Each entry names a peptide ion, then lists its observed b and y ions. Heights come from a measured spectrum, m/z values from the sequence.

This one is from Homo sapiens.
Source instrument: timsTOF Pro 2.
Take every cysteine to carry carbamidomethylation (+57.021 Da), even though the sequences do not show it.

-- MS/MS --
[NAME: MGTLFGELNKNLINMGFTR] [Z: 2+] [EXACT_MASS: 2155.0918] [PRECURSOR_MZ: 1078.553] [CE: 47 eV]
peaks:
1. 480.257 [511] "y4"
2. 736.333 [581] "b7"
3. 838.424 [999] "y7"
4. 951.508 [279] "y8"
5. 1065.551 [232] "y9"
6. 1193.646 [906] "y10"
7. 1318.682 [488] "b12"
8. 1431.766 [674] "b13"

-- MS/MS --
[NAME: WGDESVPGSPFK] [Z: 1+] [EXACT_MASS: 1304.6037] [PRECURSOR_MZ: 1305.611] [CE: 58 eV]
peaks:
1. 359.135 [129] "b3"
2. 391.234 [317] "y3"
3. 478.266 [153] "y4"
4. 632.340 [917] "y6"
5. 674.278 [999] "b6"
6. 915.384 [118] "b9"
7. 947.483 [611] "y9"
8. 1159.505 [118] "b11"

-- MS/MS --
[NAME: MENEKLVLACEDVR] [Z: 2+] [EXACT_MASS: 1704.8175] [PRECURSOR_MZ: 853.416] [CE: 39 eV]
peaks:
1. 389.214 [999] "y3"
2. 745.355 [333] "b6"
3. 749.325 [319] "y6"
4. 844.423 [434] "b7"
5. 862.409 [391] "y7"
6. 1074.561 [492] "y9"

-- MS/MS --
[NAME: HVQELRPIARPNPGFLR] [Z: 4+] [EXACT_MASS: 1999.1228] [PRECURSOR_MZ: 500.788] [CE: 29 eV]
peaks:
1. 237.135 [740] "b2"
2. 435.271 [999] "y3"
3. 494.236 [796] "b4"
4. 589.346 [943] "y5"
5. 619.362 [703] "y11++"
6. 800.441 [629] "y7"

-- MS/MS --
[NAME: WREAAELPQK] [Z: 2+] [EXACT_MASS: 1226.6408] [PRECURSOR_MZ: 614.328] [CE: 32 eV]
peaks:
1. 275.171 [350] "y2"
2. 372.224 [583] "y3"
3. 485.308 [208] "y4"
4. 614.305 [999] "b5"
5. 685.388 [208] "y6"
6. 743.347 [591] "b6"
7. 856.431 [450] "b7"
8. 885.468 [117] "y8"